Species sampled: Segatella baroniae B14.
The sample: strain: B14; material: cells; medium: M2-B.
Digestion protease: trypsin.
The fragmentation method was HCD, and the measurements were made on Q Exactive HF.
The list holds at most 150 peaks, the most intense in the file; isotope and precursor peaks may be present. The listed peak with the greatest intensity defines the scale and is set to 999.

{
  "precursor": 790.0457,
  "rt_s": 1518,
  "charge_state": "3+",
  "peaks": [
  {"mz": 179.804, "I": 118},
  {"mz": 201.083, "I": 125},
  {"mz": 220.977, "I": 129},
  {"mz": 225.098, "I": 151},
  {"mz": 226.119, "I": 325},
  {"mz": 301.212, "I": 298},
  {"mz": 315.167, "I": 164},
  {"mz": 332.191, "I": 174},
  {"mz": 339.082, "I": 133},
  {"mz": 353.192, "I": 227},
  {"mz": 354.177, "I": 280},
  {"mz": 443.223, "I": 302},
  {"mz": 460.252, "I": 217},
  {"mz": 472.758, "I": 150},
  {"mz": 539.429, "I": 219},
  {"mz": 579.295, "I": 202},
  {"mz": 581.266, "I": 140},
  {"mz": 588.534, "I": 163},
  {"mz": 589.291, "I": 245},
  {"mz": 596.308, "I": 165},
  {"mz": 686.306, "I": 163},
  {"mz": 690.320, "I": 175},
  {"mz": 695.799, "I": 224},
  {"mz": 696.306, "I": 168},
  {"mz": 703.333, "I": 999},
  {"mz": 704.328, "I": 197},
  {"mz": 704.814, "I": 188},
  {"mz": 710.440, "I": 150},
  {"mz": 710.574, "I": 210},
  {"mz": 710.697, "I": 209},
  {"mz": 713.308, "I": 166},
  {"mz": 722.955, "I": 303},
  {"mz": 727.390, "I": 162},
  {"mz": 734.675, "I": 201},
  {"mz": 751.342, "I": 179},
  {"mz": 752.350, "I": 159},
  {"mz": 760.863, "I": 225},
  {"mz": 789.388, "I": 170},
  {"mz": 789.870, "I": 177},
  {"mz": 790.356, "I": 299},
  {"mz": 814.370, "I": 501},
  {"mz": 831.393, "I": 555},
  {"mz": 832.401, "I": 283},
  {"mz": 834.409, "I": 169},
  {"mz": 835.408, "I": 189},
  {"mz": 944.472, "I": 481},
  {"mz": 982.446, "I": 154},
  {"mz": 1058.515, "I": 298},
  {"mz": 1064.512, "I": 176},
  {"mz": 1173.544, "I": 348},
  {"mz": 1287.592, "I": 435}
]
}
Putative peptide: QNKPQQQTQNDNLQNEQQGK
Match probability: 0.99
Chemical formula: C94H154N34O38
Matched intensity: 58%
Source protein: PSP1 domain protein (PBR_1078, D8DZY9)
Position in protein: 373-392
Observed mass: 2367.115 Da
Residues whose order the peaks leave open: Q1-Q5, Q6-Q9, Q18-K20
Peak assignments: y(3) (332.191), y(4) (460.252), y(5) (589.291), y(6) (703.333), y(7) (831.393), y(8) (944.472), y(9) (1058.515), y(10) (1173.544), y(11) (1287.592), b(5) (596.308), y(3)-NH3 (315.167), y(4)-NH3 (443.223), y(6)-NH3 (686.306), y(7)-NH3 (814.370), b(2)-H2O (225.098), b(3)-H2O (353.192), b(3)-NH3 (354.177), b(4)-NH3(2+) (226.119), b(7)-H2O (834.409), b(7)-NH3 (835.408), b(9)-NH3 (1064.512), b(13)-NH3(2+) (760.863), y(7) iso1 (832.401)